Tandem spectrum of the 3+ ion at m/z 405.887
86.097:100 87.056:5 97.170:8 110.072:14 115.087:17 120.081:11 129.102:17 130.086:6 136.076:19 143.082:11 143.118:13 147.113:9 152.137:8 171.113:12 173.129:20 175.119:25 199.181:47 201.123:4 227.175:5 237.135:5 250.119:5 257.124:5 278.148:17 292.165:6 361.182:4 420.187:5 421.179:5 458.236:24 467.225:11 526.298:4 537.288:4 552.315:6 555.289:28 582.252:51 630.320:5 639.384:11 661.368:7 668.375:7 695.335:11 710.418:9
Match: AANYKIPPADR - 0.99
Formula: C54H86N16O16
Monoisotopic mass: 1214.6408 Da
Intensity explained: 49%
Cleavages seen: 8 of 10
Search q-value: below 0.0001
From protein: E1 ubiquitin-activating enzyme (Uba1, Q8T0L3)
Position in protein: 1009-1019
Taxon: Drosophila melanogaster
Order taken from the database: A9-D10
Peak identities: 86.097 -> L/I immonium | 87.056 -> N immonium | 115.087 -> a2 | 136.076 -> Y immonium | 143.082 -> b2 | 175.119 -> y1 | 257.124 -> b3 | 278.148 -> y5 2+ | 292.165 -> internal-YK | 361.182 -> y3 | 420.187 -> b4 | 458.236 -> y4 | 537.288 -> y9 2+ | 555.289 -> y5 | 661.368 -> b6 | 668.375 -> y6

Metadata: Source species: Drosophila melanogaster. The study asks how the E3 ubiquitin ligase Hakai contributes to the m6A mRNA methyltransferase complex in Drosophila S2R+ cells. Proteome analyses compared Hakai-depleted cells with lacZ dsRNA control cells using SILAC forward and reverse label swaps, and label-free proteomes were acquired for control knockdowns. Recorded for this sample: strain: S2R+; material: cells; genotype: control knockdown (lacZ dsRNA). The proteins were cleaved with trypsin. Peptides were fragmented with HCD and the spectra were recorded on Q Exactive Plus.